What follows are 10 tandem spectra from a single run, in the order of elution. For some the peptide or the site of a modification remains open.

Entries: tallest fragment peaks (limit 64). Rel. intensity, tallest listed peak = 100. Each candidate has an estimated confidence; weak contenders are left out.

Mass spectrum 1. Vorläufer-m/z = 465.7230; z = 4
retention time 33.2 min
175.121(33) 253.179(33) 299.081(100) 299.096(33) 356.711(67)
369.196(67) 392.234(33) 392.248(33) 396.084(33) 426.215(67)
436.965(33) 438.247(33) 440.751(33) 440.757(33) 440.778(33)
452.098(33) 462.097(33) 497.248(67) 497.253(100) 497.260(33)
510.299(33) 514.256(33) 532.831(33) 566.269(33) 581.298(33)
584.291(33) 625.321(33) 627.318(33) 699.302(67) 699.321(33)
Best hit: RPDGASDNS[+79.9663]PAAARPAAR
Probability: 90%
Calculated mass: 1858.8435 Da; Matched intensity: 31%; Residues whose order the peaks leave open: R1-G4, S6-D7, N8-S9, A12-A17
Peaks accounted for:
175.121(33)(y1) 253.179(33)(unassigned) 299.081(100)(unassigned) 299.096(33)(unassigned) 356.711(67)(y7++)
369.196(67)(unassigned) 392.234(33)(y8++) 392.248(33)(unassigned) 396.084(33)(unassigned) 426.215(67)(b4)
436.965(33)(unassigned) 438.247(33)(unassigned) 440.751(33)(unassigned) 440.757(33)(y9++) 440.778(33)(unassigned)
452.098(33)(unassigned) 462.097(33)(unassigned) 497.248(67)(b5) 497.253(100)(unassigned) 497.260(33)(unassigned)
510.299(33)(unassigned) 514.256(33)(unassigned) 532.831(33)(unassigned) 566.269(33)(b6-H2O) 581.298(33)(unassigned)
584.291(33)(unassigned) 625.321(33)(unassigned) 627.318(33)(unassigned) 699.302(67)(b7) 699.321(33)(unassigned)

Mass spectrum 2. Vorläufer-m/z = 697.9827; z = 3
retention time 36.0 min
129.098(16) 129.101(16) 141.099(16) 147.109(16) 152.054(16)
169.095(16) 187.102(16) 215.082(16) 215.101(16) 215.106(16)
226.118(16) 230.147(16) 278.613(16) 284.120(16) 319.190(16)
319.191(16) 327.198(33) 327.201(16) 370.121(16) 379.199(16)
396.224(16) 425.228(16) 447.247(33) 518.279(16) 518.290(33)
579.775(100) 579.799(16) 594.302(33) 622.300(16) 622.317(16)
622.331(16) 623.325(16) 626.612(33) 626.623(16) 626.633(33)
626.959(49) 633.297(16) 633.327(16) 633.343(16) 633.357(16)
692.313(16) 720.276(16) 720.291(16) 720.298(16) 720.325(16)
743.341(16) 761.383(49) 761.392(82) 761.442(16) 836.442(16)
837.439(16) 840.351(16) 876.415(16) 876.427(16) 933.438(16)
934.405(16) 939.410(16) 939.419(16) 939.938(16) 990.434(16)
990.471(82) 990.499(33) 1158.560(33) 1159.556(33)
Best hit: VDPTKS[+79.9663]PEPAGGDGADAQATK
Probability: 80%
Not ruled out: VDPT[+79.9663]KSPEPAGGDGADAQATK (prob. 5%)
The site of the modification is ambiguous.
Peaks accounted for for the leading candidate:
129.098(16)(unassigned) 129.101(16)(y1-H2O) 141.099(16)(unassigned) 147.109(16)(unassigned) 152.054(16)(unassigned)
169.095(16)(unassigned) 187.102(16)(unassigned) 215.082(16)(unassigned) 215.101(16)(b2) 215.106(16)(unassigned)
226.118(16)(internal PAG) 230.147(16)(y2-H2O) 278.613(16)(unassigned) 284.120(16)(unassigned) 319.190(16)(unassigned)
319.191(16)(unassigned) 327.198(33)(unassigned) 327.201(16)(unassigned) 370.121(16)(unassigned) 379.199(16)(unassigned)
396.224(16)(unassigned) 425.228(16)(unassigned) 447.247(33)(unassigned) 518.279(16)(unassigned) 518.290(33)(y5)
579.775(100)(y13++) 579.799(16)(unassigned) 594.302(33)(unassigned) 622.300(16)(unassigned) 622.317(16)(unassigned)
622.331(16)(unassigned) 623.325(16)(unassigned) 626.612(33)(y19+++) 626.623(16)(unassigned) 626.633(33)(unassigned)
626.959(49)(unassigned) 633.297(16)(unassigned) 633.327(16)(y6) 633.343(16)(unassigned) 633.357(16)(unassigned)
692.313(16)(precursor-NH3+++) 720.276(16)(unassigned) 720.291(16)(unassigned) 720.298(16)(internal PTKS[+79.9663]PE) 720.325(16)(unassigned)
743.341(16)(unassigned) 761.383(49)(y8) 761.392(82)(unassigned) 761.442(16)(unassigned) 836.442(16)(unassigned)
837.439(16)(unassigned) 840.351(16)(y17++) 876.415(16)(y9) 876.427(16)(unassigned) 933.438(16)(y10)
934.405(16)(b8) 939.410(16)(unassigned) 939.419(16)(y19++) 939.938(16)(unassigned) 990.434(16)(y11)
990.471(82)(unassigned) 990.499(33)(unassigned) 1158.560(33)(y13) 1159.556(33)(y13 iso1)

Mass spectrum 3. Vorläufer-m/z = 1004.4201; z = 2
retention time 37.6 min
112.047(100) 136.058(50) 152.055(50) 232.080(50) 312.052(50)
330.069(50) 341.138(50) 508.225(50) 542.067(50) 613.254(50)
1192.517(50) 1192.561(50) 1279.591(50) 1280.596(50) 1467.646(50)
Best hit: T[+79.9663]SGTNTSSSGSAAADGSSVAGR
Probability: 25%
Not ruled out: TS[+79.9663]GTNTSSSGSAAADGSSVAGR (prob. 25%); TSGT[+79.9663]NTSSSGSAAADGSSVAGR (prob. 5%)
The site of the modification is ambiguous.
Peaks accounted for for the leading candidate:
112.047(100)(unassigned) 136.058(50)(unassigned) 152.055(50)(unassigned) 232.080(50)(unassigned) 312.052(50)(unassigned)
330.069(50)(unassigned) 341.138(50)(unassigned) 508.225(50)(unassigned) 542.067(50)(unassigned) 613.254(50)(unassigned)
1192.517(50)(unassigned) 1192.561(50)(y14) 1279.591(50)(y15) 1280.596(50)(y15 iso1) 1467.646(50)(y17)

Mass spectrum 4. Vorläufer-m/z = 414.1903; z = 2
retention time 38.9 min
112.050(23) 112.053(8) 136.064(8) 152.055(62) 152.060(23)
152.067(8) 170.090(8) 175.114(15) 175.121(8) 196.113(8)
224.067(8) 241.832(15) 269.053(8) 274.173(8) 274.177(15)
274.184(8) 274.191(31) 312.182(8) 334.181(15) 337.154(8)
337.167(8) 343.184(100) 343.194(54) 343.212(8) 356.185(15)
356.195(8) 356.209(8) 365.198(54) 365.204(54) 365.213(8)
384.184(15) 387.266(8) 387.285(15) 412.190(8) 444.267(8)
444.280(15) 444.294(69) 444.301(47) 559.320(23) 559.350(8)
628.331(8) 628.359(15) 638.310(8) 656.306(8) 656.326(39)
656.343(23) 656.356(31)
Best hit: TS[+79.9663]DGLVR
Probability: 55%
Not ruled out: T[+79.9663]SDGLVR (prob. 40%)
The site of the modification is ambiguous.
Peaks accounted for for the leading candidate:
112.050(23)(unassigned) 112.053(8)(unassigned) 136.064(8)(unassigned) 152.055(62)(unassigned) 152.060(23)(unassigned)
152.067(8)(unassigned) 170.090(8)(unassigned) 175.114(15)(unassigned) 175.121(8)(y1) 196.113(8)(unassigned)
224.067(8)(unassigned) 241.832(15)(unassigned) 269.053(8)(b2) 274.173(8)(unassigned) 274.177(15)(unassigned)
274.184(8)(y2) 274.191(31)(unassigned) 312.182(8)(unassigned) 334.181(15)(unassigned) 337.154(8)(unassigned)
337.167(8)(unassigned) 343.184(100)(unassigned) 343.194(54)(unassigned) 343.212(8)(unassigned) 356.185(15)(unassigned)
356.195(8)(unassigned) 356.209(8)(unassigned) 365.198(54)(precursor-H3PO4++) 365.204(54)(unassigned) 365.213(8)(unassigned)
384.184(15)(unassigned) 387.266(8)(y3) 387.285(15)(unassigned) 412.190(8)(unassigned) 444.267(8)(unassigned)
444.280(15)(unassigned) 444.294(69)(y4) 444.301(47)(unassigned) 559.320(23)(y5) 559.350(8)(unassigned)
628.331(8)(y6-H3PO4) 628.359(15)(unassigned) 638.310(8)(unassigned) 656.306(8)(unassigned) 656.326(39)(unassigned)
656.343(23)(unassigned) 656.356(31)(unassigned)

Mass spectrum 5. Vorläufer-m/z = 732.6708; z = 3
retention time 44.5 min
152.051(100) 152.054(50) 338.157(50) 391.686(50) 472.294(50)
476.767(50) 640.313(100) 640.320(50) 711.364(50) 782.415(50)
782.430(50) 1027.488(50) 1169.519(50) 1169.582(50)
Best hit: RGEEPAAAASSPSGAM[+15.9949]AS[+79.9663]PSLR
Probability: 50%
Not ruled out: RGEEPAAAASSPS[+79.9663]GAM[+15.9949]ASPSLR (prob. 10%)
The site of the modification is ambiguous.
Peaks accounted for for the leading candidate:
152.051(100)(unassigned) 152.054(50)(unassigned) 338.157(50)(unassigned) 391.686(50)(unassigned) 472.294(50)(y4)
476.767(50)(unassigned) 640.313(100)(b6) 640.320(50)(unassigned) 711.364(50)(unassigned) 782.415(50)(unassigned)
782.430(50)(unassigned) 1027.488(50)(b11) 1169.519(50)(y11) 1169.582(50)(unassigned)

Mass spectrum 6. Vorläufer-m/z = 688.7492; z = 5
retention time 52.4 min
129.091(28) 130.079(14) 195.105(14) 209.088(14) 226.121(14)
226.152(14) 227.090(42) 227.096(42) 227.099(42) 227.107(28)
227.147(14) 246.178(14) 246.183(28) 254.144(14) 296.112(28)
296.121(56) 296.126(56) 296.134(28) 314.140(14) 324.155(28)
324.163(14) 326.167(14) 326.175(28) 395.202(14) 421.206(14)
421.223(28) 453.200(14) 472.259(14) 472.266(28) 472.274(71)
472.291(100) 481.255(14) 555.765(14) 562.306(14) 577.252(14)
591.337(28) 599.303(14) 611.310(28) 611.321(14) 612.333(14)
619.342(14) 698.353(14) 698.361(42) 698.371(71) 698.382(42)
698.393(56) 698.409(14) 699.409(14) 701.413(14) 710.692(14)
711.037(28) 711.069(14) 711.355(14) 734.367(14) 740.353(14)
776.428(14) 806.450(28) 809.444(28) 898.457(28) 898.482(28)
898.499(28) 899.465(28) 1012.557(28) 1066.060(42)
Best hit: LREPDEGSKPKPPPT[+79.9663]PPPEPESVAEPEPEVK
Probability: 45%
Not ruled out: LREPDEGS[+79.9663]KPKPPPTPPPEPESVAEPEPEVK (prob. 35%); LREPDEGSKPKPPPTPPPEPES[+79.9663]VAEPEPEVK (prob. 5%)
The site of the modification is ambiguous.
Peaks accounted for for the leading candidate:
129.091(28)(unassigned) 130.079(14)(unassigned) 195.105(14)(unassigned) 209.088(14)(unassigned) 226.121(14)(unassigned)
226.152(14)(unassigned) 227.090(42)(unassigned) 227.096(42)(unassigned) 227.099(42)(unassigned) 227.107(28)(unassigned)
227.147(14)(unassigned) 246.178(14)(unassigned) 246.183(28)(y2) 254.144(14)(unassigned) 296.112(28)(unassigned)
296.121(56)(unassigned) 296.126(56)(unassigned) 296.134(28)(unassigned) 314.140(14)(unassigned) 324.155(28)(unassigned)
324.163(14)(unassigned) 326.167(14)(unassigned) 326.175(28)(unassigned) 395.202(14)(unassigned) 421.206(14)(unassigned)
421.223(28)(unassigned) 453.200(14)(unassigned) 472.259(14)(unassigned) 472.266(28)(unassigned) 472.274(71)(y4)
472.291(100)(unassigned) 481.255(14)(unassigned) 555.765(14)(unassigned) 562.306(14)(unassigned) 577.252(14)(unassigned)
591.337(28)(unassigned) 599.303(14)(unassigned) 611.310(28)(b5) 611.321(14)(unassigned) 612.333(14)(unassigned)
619.342(14)(b11++) 698.353(14)(unassigned) 698.361(42)(unassigned) 698.371(71)(y6) 698.382(42)(unassigned)
698.393(56)(unassigned) 698.409(14)(unassigned) 699.409(14)(unassigned) 701.413(14)(unassigned) 710.692(14)(b19+++)
711.037(28)(unassigned) 711.069(14)(unassigned) 711.355(14)(y13-H2O++) 734.367(14)(unassigned) 740.353(14)(b6)
776.428(14)(unassigned) 806.450(28)(unassigned) 809.444(28)(unassigned) 898.457(28)(y8) 898.482(28)(unassigned)
898.499(28)(unassigned) 899.465(28)(y8 iso1) 1012.557(28)(unassigned) 1066.060(42)(unassigned)

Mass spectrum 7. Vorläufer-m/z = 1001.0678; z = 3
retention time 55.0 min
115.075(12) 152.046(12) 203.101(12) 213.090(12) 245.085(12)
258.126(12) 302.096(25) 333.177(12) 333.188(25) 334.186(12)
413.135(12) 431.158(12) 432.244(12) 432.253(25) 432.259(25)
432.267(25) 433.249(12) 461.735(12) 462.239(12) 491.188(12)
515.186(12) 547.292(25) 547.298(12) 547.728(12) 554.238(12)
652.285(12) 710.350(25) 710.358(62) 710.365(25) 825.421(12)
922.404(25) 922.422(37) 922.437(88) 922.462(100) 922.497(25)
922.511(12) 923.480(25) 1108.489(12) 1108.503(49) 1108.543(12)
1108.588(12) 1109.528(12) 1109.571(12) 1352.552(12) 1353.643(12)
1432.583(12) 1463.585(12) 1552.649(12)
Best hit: AAGGEEHT[+79.9663]GITDDEADDEGEPDYDVASR
Probability: 55%
Not ruled out: AAGGEEHTGIT[+79.9663]DDEADDEGEPDYDVASR (prob. 35%)
The site of the modification is ambiguous.
Peaks accounted for for the leading candidate:
115.075(12)(unassigned) 152.046(12)(unassigned) 203.101(12)(unassigned) 213.090(12)(unassigned) 245.085(12)(unassigned)
258.126(12)(unassigned) 302.096(25)(unassigned) 333.177(12)(unassigned) 333.188(25)(y3) 334.186(12)(unassigned)
413.135(12)(unassigned) 431.158(12)(unassigned) 432.244(12)(unassigned) 432.253(25)(unassigned) 432.259(25)(y4)
432.267(25)(unassigned) 433.249(12)(unassigned) 461.735(12)(unassigned) 462.239(12)(unassigned) 491.188(12)(unassigned)
515.186(12)(unassigned) 547.292(25)(y5) 547.298(12)(unassigned) 547.728(12)(unassigned) 554.238(12)(unassigned)
652.285(12)(unassigned) 710.350(25)(y6) 710.358(62)(unassigned) 710.365(25)(unassigned) 825.421(12)(unassigned)
922.404(25)(unassigned) 922.422(37)(y8) 922.437(88)(unassigned) 922.462(100)(unassigned) 922.497(25)(unassigned)
922.511(12)(unassigned) 923.480(25)(unassigned) 1108.489(12)(y10) 1108.503(49)(unassigned) 1108.543(12)(unassigned)
1108.588(12)(unassigned) 1109.528(12)(unassigned) 1109.571(12)(unassigned) 1352.552(12)(y12) 1353.643(12)(unassigned)
1432.583(12)(unassigned) 1463.585(12)(unassigned) 1552.649(12)(unassigned)

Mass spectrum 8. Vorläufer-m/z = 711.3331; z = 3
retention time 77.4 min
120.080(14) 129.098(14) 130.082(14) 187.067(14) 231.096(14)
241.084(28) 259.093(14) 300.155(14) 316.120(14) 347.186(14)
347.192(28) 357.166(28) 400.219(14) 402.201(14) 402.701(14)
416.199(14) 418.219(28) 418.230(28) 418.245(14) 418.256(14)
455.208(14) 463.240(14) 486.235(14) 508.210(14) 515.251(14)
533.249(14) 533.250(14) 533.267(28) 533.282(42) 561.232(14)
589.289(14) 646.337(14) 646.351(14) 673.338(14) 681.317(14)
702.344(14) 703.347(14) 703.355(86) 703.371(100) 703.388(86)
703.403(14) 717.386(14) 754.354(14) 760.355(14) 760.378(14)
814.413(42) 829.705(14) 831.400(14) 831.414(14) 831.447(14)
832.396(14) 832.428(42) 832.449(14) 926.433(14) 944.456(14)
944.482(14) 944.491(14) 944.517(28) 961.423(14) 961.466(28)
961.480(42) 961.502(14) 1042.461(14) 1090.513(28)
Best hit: KNYGDLS[+79.9663]ALEEEGLDAAEK
Probability: 99%
Calculated mass: 2130.9358 Da; Matched intensity: 26%; Residues whose order the peaks leave open: K1-L9, A17-K19
Peaks accounted for:
120.080(14)(unassigned) 129.098(14)(unassigned) 130.082(14)(unassigned) 187.067(14)(unassigned) 231.096(14)(unassigned)
241.084(28)(unassigned) 259.093(14)(unassigned) 300.155(14)(internal EGL) 316.120(14)(unassigned) 347.186(14)(unassigned)
347.192(28)(y3) 357.166(28)(unassigned) 400.219(14)(y4-H2O) 402.201(14)(unassigned) 402.701(14)(unassigned)
416.199(14)(b8-H3PO4++) 418.219(28)(unassigned) 418.230(28)(y4) 418.245(14)(unassigned) 418.256(14)(unassigned)
455.208(14)(unassigned) 463.240(14)(unassigned) 486.235(14)(unassigned) 508.210(14)(unassigned) 515.251(14)(y5-H2O)
533.249(14)(unassigned) 533.250(14)(y5) 533.267(28)(unassigned) 533.282(42)(unassigned) 561.232(14)(b5-NH3)
589.289(14)(unassigned) 646.337(14)(y6) 646.351(14)(unassigned) 673.338(14)(b6-H2O) 681.317(14)(unassigned)
702.344(14)(unassigned) 703.347(14)(unassigned) 703.355(86)(y7) 703.371(100)(unassigned) 703.388(86)(unassigned)
703.403(14)(unassigned) 717.386(14)(unassigned) 754.354(14)(unassigned) 760.355(14)(b7-H3PO4) 760.378(14)(unassigned)
814.413(42)(unassigned) 829.705(14)(unassigned) 831.400(14)(b8-H3PO4) 831.414(14)(unassigned) 831.447(14)(unassigned)
832.396(14)(y8) 832.428(42)(unassigned) 832.449(14)(unassigned) 926.433(14)(unassigned) 944.456(14)(unassigned)
944.482(14)(b9-H3PO4) 944.491(14)(unassigned) 944.517(28)(unassigned) 961.423(14)(unassigned) 961.466(28)(y9)
961.480(42)(unassigned) 961.502(14)(unassigned) 1042.461(14)(b9) 1090.513(28)(unassigned)

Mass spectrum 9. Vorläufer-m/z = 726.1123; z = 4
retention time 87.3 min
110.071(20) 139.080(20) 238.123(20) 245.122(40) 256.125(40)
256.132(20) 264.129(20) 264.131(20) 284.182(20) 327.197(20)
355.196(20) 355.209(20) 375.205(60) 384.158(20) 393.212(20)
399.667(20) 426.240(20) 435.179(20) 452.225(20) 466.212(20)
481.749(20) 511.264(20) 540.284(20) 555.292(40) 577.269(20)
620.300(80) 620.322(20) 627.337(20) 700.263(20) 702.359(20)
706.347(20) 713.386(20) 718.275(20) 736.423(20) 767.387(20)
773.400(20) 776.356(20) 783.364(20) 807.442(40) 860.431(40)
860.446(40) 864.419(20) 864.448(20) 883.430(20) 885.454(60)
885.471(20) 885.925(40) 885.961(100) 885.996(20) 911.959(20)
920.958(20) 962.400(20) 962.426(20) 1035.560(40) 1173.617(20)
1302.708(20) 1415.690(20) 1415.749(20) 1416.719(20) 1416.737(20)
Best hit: SAS[+79.9663]PPPTPFVAPSAVNQDVVSAFEAAHK
Probability: 45%
Not ruled out: SASPPPT[+79.9663]PFVAPSAVNQDVVSAFEAAHK (prob. 25%); S[+79.9663]ASPPPTPFVAPSAVNQDVVSAFEAAHK (prob. 20%)
The site of the modification is ambiguous.
Peaks accounted for for the leading candidate:
110.071(20)(imm. H) 139.080(20)(unassigned) 238.123(20)(unassigned) 245.122(40)(unassigned) 256.125(40)(unassigned)
256.132(20)(internal APS) 264.129(20)(unassigned) 264.131(20)(unassigned) 284.182(20)(unassigned) 327.197(20)(unassigned)
355.196(20)(internal VAPS) 355.209(20)(y3) 375.205(60)(unassigned) 384.158(20)(unassigned) 393.212(20)(internal PPPT)
399.667(20)(unassigned) 426.240(20)(y4) 435.179(20)(unassigned) 452.225(20)(unassigned) 466.212(20)(unassigned)
481.749(20)(unassigned) 511.264(20)(unassigned) 540.284(20)(internal PPTPF) 555.292(40)(y5) 577.269(20)(unassigned)
620.300(80)(b7-H3PO4) 620.322(20)(unassigned) 627.337(20)(unassigned) 700.263(20)(b7-H2O) 702.359(20)(y6)
706.347(20)(unassigned) 713.386(20)(unassigned) 718.275(20)(b7) 736.423(20)(unassigned) 767.387(20)(unassigned)
773.400(20)(y7) 776.356(20)(unassigned) 783.364(20)(unassigned) 807.442(40)(unassigned) 860.431(40)(y8)
860.446(40)(unassigned) 864.419(20)(b9-H3PO4) 864.448(20)(unassigned) 883.430(20)(unassigned) 885.454(60)(y17++)
885.471(20)(unassigned) 885.925(40)(unassigned) 885.961(100)(y17++ iso1) 885.996(20)(unassigned) 911.959(20)(y18-H2O++)
920.958(20)(y18++) 962.400(20)(b9) 962.426(20)(unassigned) 1035.560(40)(unassigned) 1173.617(20)(unassigned)
1302.708(20)(unassigned) 1415.690(20)(y13) 1415.749(20)(unassigned) 1416.719(20)(unassigned) 1416.737(20)(unassigned)

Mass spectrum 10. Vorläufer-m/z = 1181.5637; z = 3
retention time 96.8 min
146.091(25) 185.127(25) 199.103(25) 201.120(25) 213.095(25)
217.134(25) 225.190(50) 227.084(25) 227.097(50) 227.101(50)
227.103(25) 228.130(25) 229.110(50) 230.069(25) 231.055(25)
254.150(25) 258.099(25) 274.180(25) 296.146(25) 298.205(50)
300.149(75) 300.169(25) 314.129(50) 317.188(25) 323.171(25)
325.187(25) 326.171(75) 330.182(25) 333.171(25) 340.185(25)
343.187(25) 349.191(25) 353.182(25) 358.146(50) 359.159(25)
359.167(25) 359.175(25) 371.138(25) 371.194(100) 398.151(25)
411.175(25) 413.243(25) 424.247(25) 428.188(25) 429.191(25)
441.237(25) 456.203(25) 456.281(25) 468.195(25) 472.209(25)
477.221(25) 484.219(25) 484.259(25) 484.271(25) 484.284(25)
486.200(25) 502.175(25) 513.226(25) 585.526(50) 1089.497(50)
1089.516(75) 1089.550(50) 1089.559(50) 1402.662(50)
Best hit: ALADLLPEMQVVANDPFNSDPTDPELMSEEVR
Probability: 60%
Peaks accounted for:
146.091(25)(unassigned) 185.127(25)(b2) 199.103(25)(unassigned) 201.120(25)(unassigned) 213.095(25)(unassigned)
217.134(25)(unassigned) 225.190(50)(unassigned) 227.084(25)(unassigned) 227.097(50)(unassigned) 227.101(50)(unassigned)
227.103(25)(unassigned) 228.130(25)(unassigned) 229.110(50)(unassigned) 230.069(25)(unassigned) 231.055(25)(unassigned)
254.150(25)(unassigned) 258.099(25)(unassigned) 274.180(25)(unassigned) 296.146(25)(unassigned) 298.205(50)(unassigned)
300.149(75)(unassigned) 300.169(25)(unassigned) 314.129(50)(unassigned) 317.188(25)(unassigned) 323.171(25)(unassigned)
325.187(25)(unassigned) 326.171(75)(unassigned) 330.182(25)(unassigned) 333.171(25)(unassigned) 340.185(25)(unassigned)
343.187(25)(unassigned) 349.191(25)(unassigned) 353.182(25)(b4-H2O) 358.146(50)(unassigned) 359.159(25)(unassigned)
359.167(25)(unassigned) 359.175(25)(unassigned) 371.138(25)(unassigned) 371.194(100)(b4) 398.151(25)(unassigned)
411.175(25)(unassigned) 413.243(25)(unassigned) 424.247(25)(unassigned) 428.188(25)(unassigned) 429.191(25)(unassigned)
441.237(25)(unassigned) 456.203(25)(unassigned) 456.281(25)(a5) 468.195(25)(unassigned) 472.209(25)(unassigned)
477.221(25)(unassigned) 484.219(25)(unassigned) 484.259(25)(unassigned) 484.271(25)(b5) 484.284(25)(unassigned)
486.200(25)(unassigned) 502.175(25)(unassigned) 513.226(25)(unassigned) 585.526(50)(unassigned) 1089.497(50)(unassigned)
1089.516(75)(y9) 1089.550(50)(unassigned) 1089.559(50)(unassigned) 1402.662(50)(y12)

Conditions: The sample comes from Chlamydomonas reinhardtii. Cell lysis, methanol-chloroform precipitation, trypsin digestion, C18 cleanup, Fe-IMAC phosphopeptide enrichment, nanoUPLC C18 separation, TripleTOF 5600, label-free. Protein digestion was performed with trypsin. Mass spectrometer: TripleTOF 5600.